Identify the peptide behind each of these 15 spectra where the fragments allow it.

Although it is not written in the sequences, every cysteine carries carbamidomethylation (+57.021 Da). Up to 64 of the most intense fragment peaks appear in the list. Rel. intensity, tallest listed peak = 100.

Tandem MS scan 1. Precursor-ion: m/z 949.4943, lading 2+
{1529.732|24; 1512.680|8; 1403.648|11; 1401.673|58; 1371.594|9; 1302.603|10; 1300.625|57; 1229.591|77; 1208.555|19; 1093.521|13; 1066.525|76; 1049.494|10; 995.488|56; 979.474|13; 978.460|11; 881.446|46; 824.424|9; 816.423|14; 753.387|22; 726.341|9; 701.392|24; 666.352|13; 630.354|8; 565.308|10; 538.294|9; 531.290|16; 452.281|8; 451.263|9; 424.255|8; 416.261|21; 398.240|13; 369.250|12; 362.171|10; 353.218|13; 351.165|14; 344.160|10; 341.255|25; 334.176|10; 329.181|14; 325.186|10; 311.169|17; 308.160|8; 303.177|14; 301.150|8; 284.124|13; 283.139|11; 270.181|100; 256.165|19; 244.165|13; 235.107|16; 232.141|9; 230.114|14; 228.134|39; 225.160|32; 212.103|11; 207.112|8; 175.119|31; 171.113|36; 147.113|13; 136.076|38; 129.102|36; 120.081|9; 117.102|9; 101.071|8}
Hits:
* IGVVQTAYANGASTNYIR (0.99)
Modifications: none; From protein: Phosphoacetylglucosamine mutase (NCU07458, Q7SD48); Location: 335-352; Organism: Neurospora crassa
Peak assignments: Imm-Q = 101.071 | Imm-Y = 136.076 | b_2 = 171.113 | y_1 = 175.119 | int(AY-CO) = 207.112 | int(QT-H2O) = 212.103 | int(VQ) = 228.134 | int(QT) = 230.114 | int(AY) = 235.107 | int(GVV) = 256.165 | b_3 = 270.181 | int(QTA-H2O) = 283.139 | int(QTA) = 301.150 | int(VQT-H2O) = 311.169 | int(VQT) = 329.181 | a_4 = 341.255 | b_4 = 369.250 | y_3 = 451.263 | y_4 = 565.308 | y_5 = 666.352 | y_6 = 753.387 | y_7 = 824.424 | y_8 = 881.446 | y_9-NH3 = 978.460 | y_9 = 995.488 | y_10-NH3 = 1049.494 | y_10 = 1066.525 | y_11 = 1229.591 | y_12 = 1300.625 | y_13 = 1401.673 | y_14 = 1529.732

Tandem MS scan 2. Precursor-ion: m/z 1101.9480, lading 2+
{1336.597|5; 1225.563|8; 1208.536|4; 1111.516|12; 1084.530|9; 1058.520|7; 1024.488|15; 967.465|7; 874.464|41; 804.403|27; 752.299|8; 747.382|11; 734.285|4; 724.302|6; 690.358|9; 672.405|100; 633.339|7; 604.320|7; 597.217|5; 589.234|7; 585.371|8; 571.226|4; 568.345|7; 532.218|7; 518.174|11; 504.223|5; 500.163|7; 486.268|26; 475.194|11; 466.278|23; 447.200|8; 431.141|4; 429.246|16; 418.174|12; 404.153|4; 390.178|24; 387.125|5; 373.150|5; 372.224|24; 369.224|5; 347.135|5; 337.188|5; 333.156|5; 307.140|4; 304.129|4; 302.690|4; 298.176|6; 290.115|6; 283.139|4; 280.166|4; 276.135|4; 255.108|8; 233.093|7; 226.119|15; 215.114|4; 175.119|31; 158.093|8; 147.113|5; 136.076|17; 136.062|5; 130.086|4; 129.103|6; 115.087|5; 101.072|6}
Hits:
* GGAS(ph)YGGGYQNSGYGGGFGGPQK (0.98)
Modifications: phosphorylation on S4; From protein: Zinc knuckle domain-containing protein (NCU08923, Q7S753); Location: 100-122; Organism: Neurospora crassa
Peak assignments: Imm-Q = 101.072 | y_1-H2O = 129.103 | y_1-NH3 = 130.086 | Imm-Y = 136.076 | y_1 = 147.113 | a_3 = 158.093 | b_4-H3PO4 = 255.108 | int(GPQ) = 283.139 | y_3 = 372.224 | b_5-H3PO4 = 418.174 | y_4 = 429.246 | b_6-H3PO4 = 475.194 | y_5 = 486.268 | b_7-H3PO4 = 532.218 | b_8-H3PO4 = 589.234 | y_6 = 633.339 | y_7 = 690.358 | y_8 = 747.382 | b_9-H3PO4 = 752.299 | y_9 = 804.403 | y_10 = 967.465 | y_11 = 1024.488 | y_12 = 1111.516 | y_13-NH3 = 1208.536 | y_13 = 1225.563 | y_14-NH3 = 1336.597

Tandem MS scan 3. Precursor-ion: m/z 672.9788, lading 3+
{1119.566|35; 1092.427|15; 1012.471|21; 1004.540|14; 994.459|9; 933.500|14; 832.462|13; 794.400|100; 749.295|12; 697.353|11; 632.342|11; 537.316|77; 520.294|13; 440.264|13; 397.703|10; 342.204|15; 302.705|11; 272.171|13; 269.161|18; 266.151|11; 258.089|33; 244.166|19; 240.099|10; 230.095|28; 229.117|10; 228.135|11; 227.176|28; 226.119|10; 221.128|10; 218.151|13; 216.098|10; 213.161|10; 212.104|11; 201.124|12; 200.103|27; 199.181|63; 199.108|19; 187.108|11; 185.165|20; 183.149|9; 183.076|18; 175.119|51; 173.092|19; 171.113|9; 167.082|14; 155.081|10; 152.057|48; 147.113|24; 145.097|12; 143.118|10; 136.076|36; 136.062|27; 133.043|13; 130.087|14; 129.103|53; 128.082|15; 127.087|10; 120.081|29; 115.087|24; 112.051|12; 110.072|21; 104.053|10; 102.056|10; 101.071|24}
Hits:
* ERS(ph)LSNIDDIPCPPAPR (0.55)
* ERSLS(ph)NIDDIPCPPAPR (0.30)
Positional isomers that this scan does not fully resolve.
From protein: Ubiquitin conjugation factor E4 (NCU03357, V5IN07); Location: 108-124; Organism: Neurospora crassa
Peak assignments (top candidate): a_1 = 102.056 | Imm-C(cam) = 133.043 | y_1 = 175.119 | int(PPA) = 266.151 | y_5^2+ = 269.161 | y_2 = 272.171 | y_7^2+ = 397.703 | y_4 = 440.264 | y_5-NH3 = 520.294 | y_5 = 537.316 | y_6 = 697.353 | b_6-H2O = 749.295 | y_7 = 794.400 | b_9-H3PO4 = 1012.471 | b_9-H2O = 1092.427

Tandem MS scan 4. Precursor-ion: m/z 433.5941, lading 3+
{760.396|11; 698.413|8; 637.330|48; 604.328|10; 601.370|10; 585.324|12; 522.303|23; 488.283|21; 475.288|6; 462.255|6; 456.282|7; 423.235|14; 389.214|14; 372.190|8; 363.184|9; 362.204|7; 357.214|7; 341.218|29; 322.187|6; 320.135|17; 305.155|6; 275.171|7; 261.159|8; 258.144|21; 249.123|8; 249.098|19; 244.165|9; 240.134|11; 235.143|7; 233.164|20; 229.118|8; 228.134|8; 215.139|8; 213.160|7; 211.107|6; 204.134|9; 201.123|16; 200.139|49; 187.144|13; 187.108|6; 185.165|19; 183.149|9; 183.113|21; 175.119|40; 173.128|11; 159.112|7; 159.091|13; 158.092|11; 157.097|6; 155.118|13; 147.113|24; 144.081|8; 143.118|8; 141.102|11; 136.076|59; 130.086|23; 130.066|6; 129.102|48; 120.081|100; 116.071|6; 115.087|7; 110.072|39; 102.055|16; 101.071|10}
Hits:
* KEVVELLVNQK (0.99)
Modifications: none; From protein: Ankyrin repeat domain-containing protein (NCU02967, Q1K952); Location: 51-61; Organism: Neurospora crassa
Peak assignments: Imm-Q = 101.071 | Imm-E = 102.055 | y_1-H2O = 129.102 | y_1-NH3 = 130.086 | y_1 = 147.113 | b_2-H2O = 240.134 | b_2 = 258.144 | y_2 = 275.171 | b_3 = 357.214 | y_3-NH3 = 372.190 | y_3 = 389.214 | b_4 = 456.282 | y_4 = 488.283 | b_5 = 585.324 | y_5 = 601.370 | b_6 = 698.413

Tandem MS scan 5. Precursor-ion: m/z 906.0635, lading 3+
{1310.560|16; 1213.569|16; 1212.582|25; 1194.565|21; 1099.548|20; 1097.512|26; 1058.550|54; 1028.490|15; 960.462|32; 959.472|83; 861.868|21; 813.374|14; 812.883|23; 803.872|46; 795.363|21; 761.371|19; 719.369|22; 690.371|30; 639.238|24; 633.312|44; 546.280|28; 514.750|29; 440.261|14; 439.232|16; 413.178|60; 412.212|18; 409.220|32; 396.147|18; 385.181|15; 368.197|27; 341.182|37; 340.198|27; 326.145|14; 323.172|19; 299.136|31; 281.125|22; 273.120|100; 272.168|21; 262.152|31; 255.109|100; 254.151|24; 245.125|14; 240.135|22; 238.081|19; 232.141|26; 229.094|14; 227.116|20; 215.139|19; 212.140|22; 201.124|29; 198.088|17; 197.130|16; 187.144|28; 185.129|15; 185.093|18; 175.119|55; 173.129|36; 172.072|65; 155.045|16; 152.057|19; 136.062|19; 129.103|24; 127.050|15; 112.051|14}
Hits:
* GNTLAS(ph)IASVPSNNPSS(ph)PTQSHFSR (0.50)
* GNTLASIAS(ph)VPSNNPSS(ph)PTQSHFSR (0.45)
Positional isomers that this scan does not fully resolve.
From protein: RNA binding protein Jsn1 (NCU06199, Q7SBC4); Location: 234-258; Organism: Neurospora crassa
Peak assignments (top candidate): b_2-NH3 = 155.045 | b_2 = 172.072 | y_1 = 175.119 | int(PS) = 185.093 | int(LA) = 185.129 | int(TL-CO) = 187.144 | int(VP) = 197.130 | int(TL) = 215.139 | int(NN) = 229.094 | a_3 = 245.125 | b_3-H2O = 255.109 | y_2 = 262.152 | b_3 = 273.120 | int(PSN-H2O) = 281.125 | int(PSN) = 299.136 | int(NNP) = 326.145 | b_4-H2O = 368.197 | y_3 = 409.220 | int(PSNN) = 413.178 | b_5-H2O = 439.232 | y_9-H3PO4^2+ = 514.750 | y_4 = 546.280 | y_5 = 633.312 | y_6 = 761.371 | y_15-H3PO4^2+ = 812.883 | y_15^2+ = 861.868 | y_8 = 959.472 | y_9-H3PO4 = 1028.490 | y_11-H3PO4 = 1212.582 | y_11 = 1310.560

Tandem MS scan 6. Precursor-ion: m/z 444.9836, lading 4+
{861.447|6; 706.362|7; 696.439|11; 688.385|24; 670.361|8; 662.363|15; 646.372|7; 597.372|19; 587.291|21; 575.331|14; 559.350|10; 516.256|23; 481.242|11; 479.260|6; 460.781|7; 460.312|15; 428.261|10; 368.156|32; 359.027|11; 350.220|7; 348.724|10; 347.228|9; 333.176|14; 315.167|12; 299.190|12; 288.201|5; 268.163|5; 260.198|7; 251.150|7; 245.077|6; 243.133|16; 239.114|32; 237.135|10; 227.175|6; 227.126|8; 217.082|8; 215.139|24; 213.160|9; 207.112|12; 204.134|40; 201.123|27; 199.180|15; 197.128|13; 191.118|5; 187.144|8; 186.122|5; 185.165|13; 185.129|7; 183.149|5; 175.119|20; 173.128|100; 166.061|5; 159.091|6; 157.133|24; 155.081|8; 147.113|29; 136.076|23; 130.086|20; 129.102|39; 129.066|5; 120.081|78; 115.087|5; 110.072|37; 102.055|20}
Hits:
* THELNDEEIVHLSLK (0.99)
Modifications: none; From protein: 3-hydroxy-3-methylglutaryl coenzyme A reductase (NCU00712, Q7SET4); Location: 723-737; Organism: Neurospora crassa
Peak assignments: Imm-E = 102.055 | Imm-H = 110.072 | y_1-H2O = 129.102 | y_1-NH3 = 130.086 | y_1 = 147.113 | b_2 = 239.114 | y_2 = 260.198 | y_5^2+ = 299.190 | y_3 = 347.228 | y_6^2+ = 348.724 | int(IVH) = 350.220 | b_3 = 368.156 | y_4 = 460.312 | y_8-H2O^2+ = 460.781 | int(EIVH) = 479.260 | b_4 = 481.242 | y_5 = 597.372 | y_6 = 696.439

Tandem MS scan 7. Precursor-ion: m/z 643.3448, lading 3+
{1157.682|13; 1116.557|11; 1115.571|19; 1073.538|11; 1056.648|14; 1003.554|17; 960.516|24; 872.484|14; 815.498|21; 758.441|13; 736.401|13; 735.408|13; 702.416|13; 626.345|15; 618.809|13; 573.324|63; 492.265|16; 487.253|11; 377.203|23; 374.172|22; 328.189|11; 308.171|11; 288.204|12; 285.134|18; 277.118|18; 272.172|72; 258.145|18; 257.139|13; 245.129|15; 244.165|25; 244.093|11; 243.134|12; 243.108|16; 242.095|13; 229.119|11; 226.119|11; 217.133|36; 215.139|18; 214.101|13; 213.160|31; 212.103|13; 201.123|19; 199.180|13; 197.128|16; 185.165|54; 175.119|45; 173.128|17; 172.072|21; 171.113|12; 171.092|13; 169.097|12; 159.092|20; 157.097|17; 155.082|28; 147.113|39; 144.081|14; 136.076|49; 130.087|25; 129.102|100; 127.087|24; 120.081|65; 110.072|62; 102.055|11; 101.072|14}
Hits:
* VGGPFELIDQNGKPVTEK (0.90)
Modifications: none; From protein: Sco1 (NCU03177, Q7SEV5); Location: 114-131; Organism: Neurospora crassa
Peak assignments: Imm-Q = 101.072 | Imm-E = 102.055 | Imm-F = 120.081 | a_2 = 129.102 | y_1-NH3 = 130.087 | y_1 = 147.113 | b_2 = 157.097 | int(GGP) = 212.103 | y_2-H2O = 258.145 | int(PFE) = 374.172 | y_3 = 377.203 | int(PFEL) = 487.253 | y_9-NH3^2+ = 492.265 | y_5 = 573.324 | y_7 = 758.441 | y_8 = 872.484 | y_10 = 1115.571

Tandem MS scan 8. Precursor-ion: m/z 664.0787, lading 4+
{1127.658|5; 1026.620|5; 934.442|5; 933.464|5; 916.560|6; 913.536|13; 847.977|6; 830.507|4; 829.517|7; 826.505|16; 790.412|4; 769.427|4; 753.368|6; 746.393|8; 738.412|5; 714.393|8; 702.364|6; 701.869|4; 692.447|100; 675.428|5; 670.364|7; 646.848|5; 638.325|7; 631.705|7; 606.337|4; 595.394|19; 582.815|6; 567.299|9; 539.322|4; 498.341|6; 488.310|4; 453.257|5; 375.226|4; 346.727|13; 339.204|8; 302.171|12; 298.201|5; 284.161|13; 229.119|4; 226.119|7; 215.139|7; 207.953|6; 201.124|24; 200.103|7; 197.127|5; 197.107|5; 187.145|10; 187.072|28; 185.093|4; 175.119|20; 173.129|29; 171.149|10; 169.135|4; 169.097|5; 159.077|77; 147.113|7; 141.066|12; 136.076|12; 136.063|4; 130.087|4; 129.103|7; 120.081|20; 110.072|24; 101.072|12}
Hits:
* DANGGRIS(ph)PTLAQQTM(ox)SHPPPLLR (0.85)
* DANGGRISPT(ph)LAQQTM(ox)SHPPPLLR (0.05)
Positional isomers that this scan does not fully resolve.
Modifications: phosphorylation on S8 and oxidation on M16; From protein: WD repeat protein (NCU06039, Q7S4E6); Location: 439-462; Organism: Neurospora crassa
Peak assignments (top candidate): Imm-Q = 101.072 | Imm-H = 110.072 | a_2 = 159.077 | y_1 = 175.119 | b_2 = 187.072 | int(TL-CO) = 187.145 | int(TL-H2O) = 197.127 | int(AQ) = 200.103 | int(TL) = 215.139 | y_5^2+ = 298.201 | y_6^2+ = 346.727 | y_4 = 498.341 | y_10^2+ = 582.815 | y_5 = 595.394 | y_11-NH3^2+ = 638.325 | y_11^2+ = 646.848 | y_6 = 692.447 | y_12-H2O^2+ = 701.869 | y_12-NH3^2+ = 702.364 | y_13-CH4SO^2+ = 714.393 | y_13^2+ = 746.393 | b_8-H3PO4 = 753.368

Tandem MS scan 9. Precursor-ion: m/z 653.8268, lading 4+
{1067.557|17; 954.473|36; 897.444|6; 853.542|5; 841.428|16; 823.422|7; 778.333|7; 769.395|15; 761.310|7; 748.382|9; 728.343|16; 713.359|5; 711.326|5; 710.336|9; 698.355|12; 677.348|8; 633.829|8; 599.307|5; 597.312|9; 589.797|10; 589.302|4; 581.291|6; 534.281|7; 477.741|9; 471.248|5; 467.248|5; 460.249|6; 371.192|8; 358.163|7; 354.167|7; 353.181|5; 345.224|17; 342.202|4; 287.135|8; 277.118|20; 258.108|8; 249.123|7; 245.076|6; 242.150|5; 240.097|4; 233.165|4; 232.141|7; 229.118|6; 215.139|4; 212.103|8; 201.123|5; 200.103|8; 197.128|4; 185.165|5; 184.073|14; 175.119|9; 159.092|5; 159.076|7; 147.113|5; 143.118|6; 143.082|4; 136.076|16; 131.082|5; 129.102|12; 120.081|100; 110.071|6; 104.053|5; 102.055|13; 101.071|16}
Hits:
* QELLDEIFEAASAQLGQATHDLGR (0.99)
Modifications: none; From protein: V-type proton ATPase subunit E (vma-4, Q01278); Location: 92-115; Organism: Neurospora crassa
Peak assignments: a_1 = 101.071 | Imm-E = 102.055 | Imm-H = 110.071 | Imm-F = 120.081 | int(AS-CO) = 131.082 | int(AA) = 143.082 | int(AS) = 159.076 | y_1 = 175.119 | int(AQ) = 200.103 | int(LD-CO) = 201.123 | int(LD) = 229.118 | y_2 = 232.141 | b_2-H2O = 240.097 | int(QL) = 242.150 | int(DE) = 245.076 | int(FE-CO) = 249.123 | b_2 = 258.108 | int(FE) = 277.118 | int(SAQ) = 287.135 | int(LLD) = 342.202 | y_3 = 345.224 | b_3-H2O = 353.181 | b_3-NH3 = 354.167 | int(LDE) = 358.163 | b_3 = 371.192 | y_4 = 460.249 | b_4-NH3 = 467.248 | y_9^2+ = 477.741 | y_10^2+ = 534.281 | b_5-H2O = 581.291 | y_11-H2O^2+ = 589.302 | y_11-NH3^2+ = 589.797 | y_5 = 597.312 | b_5 = 599.307 | y_12^2+ = 633.829 | y_13^2+ = 677.348 | y_6 = 698.355 | y_20^3+ = 710.336 | b_6-NH3 = 711.326 | b_6 = 728.343 | y_15^2+ = 748.382 | y_7 = 769.395 | b_7-H2O = 823.422 | b_7 = 841.428 | y_8 = 897.444 | y_9 = 954.473 | y_10 = 1067.557

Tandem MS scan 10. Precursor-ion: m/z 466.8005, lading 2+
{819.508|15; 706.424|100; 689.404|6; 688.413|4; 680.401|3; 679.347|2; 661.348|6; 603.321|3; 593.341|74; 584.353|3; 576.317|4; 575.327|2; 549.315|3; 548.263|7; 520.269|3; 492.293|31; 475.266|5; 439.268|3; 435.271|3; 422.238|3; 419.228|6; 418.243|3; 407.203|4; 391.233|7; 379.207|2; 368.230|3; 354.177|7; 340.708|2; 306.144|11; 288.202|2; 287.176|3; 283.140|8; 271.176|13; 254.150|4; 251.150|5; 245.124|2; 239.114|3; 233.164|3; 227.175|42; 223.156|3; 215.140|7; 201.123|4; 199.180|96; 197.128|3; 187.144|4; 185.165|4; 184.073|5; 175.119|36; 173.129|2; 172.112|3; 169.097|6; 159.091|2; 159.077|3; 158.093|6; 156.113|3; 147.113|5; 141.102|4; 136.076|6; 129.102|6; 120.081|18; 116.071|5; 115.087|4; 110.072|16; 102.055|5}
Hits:
* LLITGFIR (0.99)
Modifications: none; From protein: Riboflavin kinase (fmn1, Q6M923); Location: 176-183; Organism: Neurospora crassa
Peak assignments: Imm-F = 120.081 | y_1-NH3 = 158.093 | int(TG) = 159.077 | y_1 = 175.119 | int(IT-CO) = 187.144 | int(IT-H2O) = 197.128 | a_2 = 199.180 | int(IT) = 215.140 | b_2 = 227.175 | y_2-NH3 = 271.176 | y_2 = 288.202 | int(TGF) = 306.144 | y_3-NH3 = 418.243 | int(ITGF) = 419.228 | y_3 = 435.271 | y_4-NH3 = 475.266 | y_4 = 492.293 | y_5-H2O = 575.327 | y_5-NH3 = 576.317 | y_5 = 593.341 | y_6-H2O = 688.413 | y_6-NH3 = 689.404 | y_6 = 706.424 | y_7 = 819.508

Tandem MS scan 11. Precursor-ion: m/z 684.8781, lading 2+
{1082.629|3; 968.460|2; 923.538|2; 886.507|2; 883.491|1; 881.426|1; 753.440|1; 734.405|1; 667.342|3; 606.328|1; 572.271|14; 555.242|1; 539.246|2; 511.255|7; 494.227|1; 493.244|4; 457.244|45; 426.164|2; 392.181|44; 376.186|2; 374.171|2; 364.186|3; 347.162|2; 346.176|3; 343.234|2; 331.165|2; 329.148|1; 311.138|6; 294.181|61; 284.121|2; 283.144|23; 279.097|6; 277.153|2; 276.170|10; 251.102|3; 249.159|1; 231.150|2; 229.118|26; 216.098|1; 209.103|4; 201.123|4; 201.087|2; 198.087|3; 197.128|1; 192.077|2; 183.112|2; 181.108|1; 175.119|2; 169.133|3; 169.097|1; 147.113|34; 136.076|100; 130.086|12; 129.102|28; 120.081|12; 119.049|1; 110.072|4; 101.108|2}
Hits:
* GSAAPVNNLTGLVR (0.60)
Peak assignments: y_1 = 175.119 | b_3-H2O = 198.087 | b_3 = 216.098 | y_8 = 886.507 | y_10 = 1082.629

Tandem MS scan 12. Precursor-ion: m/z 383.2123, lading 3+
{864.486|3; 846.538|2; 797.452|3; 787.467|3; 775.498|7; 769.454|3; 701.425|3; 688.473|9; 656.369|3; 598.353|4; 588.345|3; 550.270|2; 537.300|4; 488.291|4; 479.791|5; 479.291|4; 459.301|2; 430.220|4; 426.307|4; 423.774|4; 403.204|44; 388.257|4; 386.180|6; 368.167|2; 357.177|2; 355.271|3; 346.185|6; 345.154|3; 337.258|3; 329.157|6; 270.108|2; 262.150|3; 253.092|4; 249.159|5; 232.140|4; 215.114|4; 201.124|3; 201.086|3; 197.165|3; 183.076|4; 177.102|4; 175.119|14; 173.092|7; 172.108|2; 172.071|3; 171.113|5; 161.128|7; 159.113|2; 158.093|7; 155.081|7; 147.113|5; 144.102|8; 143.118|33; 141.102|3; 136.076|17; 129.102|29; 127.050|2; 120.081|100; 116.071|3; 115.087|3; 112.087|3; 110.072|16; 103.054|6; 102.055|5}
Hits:
* KLLADGFGNGR (0.99)
Modifications: none; From protein: Ferrochelatase (NCU08291, Q7SA94); Location: 159-169; Organism: Neurospora crassa
Peak assignments: Imm-R-NH3 = 112.087 | Imm-F = 120.081 | y_1-NH3 = 158.093 | int(GN) = 172.071 | y_1 = 175.119 | y_2-NH3 = 215.114 | y_2 = 232.140 | y_3-NH3 = 329.157 | b_3-H2O = 337.258 | y_3 = 346.185 | b_3 = 355.271 | int(LADG) = 357.177 | y_4-NH3 = 386.180 | y_4 = 403.204 | b_4 = 426.307 | y_5 = 550.270 | b_6 = 598.353

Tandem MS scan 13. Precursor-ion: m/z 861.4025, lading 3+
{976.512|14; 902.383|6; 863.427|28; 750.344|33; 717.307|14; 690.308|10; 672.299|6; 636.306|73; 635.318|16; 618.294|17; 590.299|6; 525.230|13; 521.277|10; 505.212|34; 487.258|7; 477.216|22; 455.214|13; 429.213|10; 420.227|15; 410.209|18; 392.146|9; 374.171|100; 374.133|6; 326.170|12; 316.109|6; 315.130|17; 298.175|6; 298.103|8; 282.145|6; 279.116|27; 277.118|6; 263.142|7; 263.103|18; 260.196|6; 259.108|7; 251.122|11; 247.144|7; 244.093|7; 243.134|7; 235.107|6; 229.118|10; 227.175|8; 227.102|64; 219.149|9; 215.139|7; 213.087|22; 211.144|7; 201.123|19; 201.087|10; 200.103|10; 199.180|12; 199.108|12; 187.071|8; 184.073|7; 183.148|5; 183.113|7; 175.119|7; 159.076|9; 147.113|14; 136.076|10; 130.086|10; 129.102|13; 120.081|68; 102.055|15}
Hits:
* EVAQDFPDIEFDAELLDNTCLK (0.99)
Modifications: only the fixed ones; From protein: Isocitrate dehydrogenase [NAD] subunit 2, mitochondrial (tca-4, Q7S9K8); Location: 233-254; Organism: Neurospora crassa
Peak assignments: a_1 = 102.055 | Imm-F = 120.081 | y_1-H2O = 129.102 | y_1-NH3 = 130.086 | y_1 = 147.113 | a_2 = 201.123 | b_2 = 229.118 | y_2 = 260.196 | b_3-H2O = 282.145 | int(AQD) = 315.130 | int(PDI) = 326.170 | int(EFD-H2O) = 374.133 | int(EFD) = 392.146 | y_3 = 420.227 | int(PDIE) = 455.214 | y_4 = 521.277 | b_5-H2O = 525.230 | y_5-NH3 = 618.294 | y_5 = 635.318 | b_6-H2O = 672.299 | b_6 = 690.308 | int(PDIEFD) = 717.307 | y_6 = 750.344 | y_7 = 863.427 | b_8 = 902.383 | y_8 = 976.512

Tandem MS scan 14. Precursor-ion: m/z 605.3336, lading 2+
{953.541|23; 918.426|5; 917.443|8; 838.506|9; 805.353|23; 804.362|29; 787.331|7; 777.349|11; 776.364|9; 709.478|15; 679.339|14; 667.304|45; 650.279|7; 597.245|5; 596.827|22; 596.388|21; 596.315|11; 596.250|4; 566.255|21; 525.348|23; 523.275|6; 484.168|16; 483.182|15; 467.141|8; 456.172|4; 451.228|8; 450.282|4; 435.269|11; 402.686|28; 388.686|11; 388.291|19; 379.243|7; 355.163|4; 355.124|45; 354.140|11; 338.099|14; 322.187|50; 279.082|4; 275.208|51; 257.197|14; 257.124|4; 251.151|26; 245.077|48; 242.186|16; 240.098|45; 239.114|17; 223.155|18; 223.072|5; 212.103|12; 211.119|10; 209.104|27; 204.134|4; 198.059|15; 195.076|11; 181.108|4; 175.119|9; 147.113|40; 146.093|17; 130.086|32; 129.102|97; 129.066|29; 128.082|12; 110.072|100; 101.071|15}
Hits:
* QQDEIAHIKK (0.99)
Modifications: none; From protein: ATP-binding cassette sub-family F member 2 (NCU08920, Q1K670); Location: 328-337; Organism: Neurospora crassa
Peak assignments: a_1 = 101.071 | Imm-H = 110.072 | y_1-H2O = 129.102 | y_1-NH3 = 130.086 | y_1 = 147.113 | int(AH-CO) = 181.108 | int(AH) = 209.104 | int(HI-CO) = 223.155 | b_2-H2O = 239.114 | b_2-NH3 = 240.098 | int(IK) = 242.186 | int(DE) = 245.077 | int(HI) = 251.151 | b_2 = 257.124 | y_2-H2O = 257.197 | y_2 = 275.208 | int(IAH) = 322.187 | b_3-H2O = 354.140 | b_3-NH3 = 355.124 | int(HIK) = 379.243 | y_3 = 388.291 | b_7-H2O^2+ = 402.686 | int(IAHI) = 435.269 | int(AHIK) = 450.282 | int(EIAH) = 451.228 | b_4-H2O = 483.182 | b_4-NH3 = 484.168 | b_9-H2O^2+ = 523.275 | y_4 = 525.348 | y_5 = 596.388 | precursor-NH3^2+ = 596.827 | b_5-NH3 = 597.245 | b_6-H2O = 667.304 | y_6 = 709.478 | b_7-H2O = 804.362 | b_7-NH3 = 805.353 | y_7 = 838.506 | b_8-H2O = 917.443 | b_8-NH3 = 918.426 | y_8 = 953.541

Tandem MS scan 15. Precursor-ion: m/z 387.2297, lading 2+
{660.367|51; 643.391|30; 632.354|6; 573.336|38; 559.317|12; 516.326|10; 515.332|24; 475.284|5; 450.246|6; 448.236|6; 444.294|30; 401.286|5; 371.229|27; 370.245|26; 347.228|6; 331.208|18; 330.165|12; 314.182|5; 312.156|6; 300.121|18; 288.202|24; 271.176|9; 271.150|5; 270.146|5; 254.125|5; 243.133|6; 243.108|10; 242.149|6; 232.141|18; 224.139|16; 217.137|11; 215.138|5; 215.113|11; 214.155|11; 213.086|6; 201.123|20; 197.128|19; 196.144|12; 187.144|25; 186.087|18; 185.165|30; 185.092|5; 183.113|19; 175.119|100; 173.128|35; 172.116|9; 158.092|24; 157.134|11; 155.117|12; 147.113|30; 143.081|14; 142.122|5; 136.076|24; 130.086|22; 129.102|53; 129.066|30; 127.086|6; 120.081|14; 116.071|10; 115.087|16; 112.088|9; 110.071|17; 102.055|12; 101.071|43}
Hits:
* LSELVGR (0.99)
Modifications: none; From protein: Mannose-6-phosphate isomerase (103E1.170, Q870Y1); Location: 247-253; Organism: Neurospora crassa
Peak assignments: Imm-E = 102.055 | Imm-R-NH3 = 112.088 | y_1-NH3 = 158.092 | a_2 = 173.128 | y_1 = 175.119 | b_2-H2O = 183.113 | b_2 = 201.123 | y_2-NH3 = 215.113 | y_2 = 232.141 | b_3-H2O = 312.156 | y_3-NH3 = 314.182 | b_3 = 330.165 | y_3 = 331.208 | y_4 = 444.294 | y_5 = 573.336 | y_6 = 660.367

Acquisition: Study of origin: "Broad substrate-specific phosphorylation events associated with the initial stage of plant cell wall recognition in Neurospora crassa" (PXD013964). The sample was prepared from Neurospora crassa. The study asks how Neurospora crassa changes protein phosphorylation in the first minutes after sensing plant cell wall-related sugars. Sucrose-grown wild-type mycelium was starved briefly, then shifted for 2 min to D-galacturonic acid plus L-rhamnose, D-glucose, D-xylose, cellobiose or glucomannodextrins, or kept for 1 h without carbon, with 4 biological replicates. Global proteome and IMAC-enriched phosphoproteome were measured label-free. Proteins were digested with trypsin. The instrument was Q Exactive.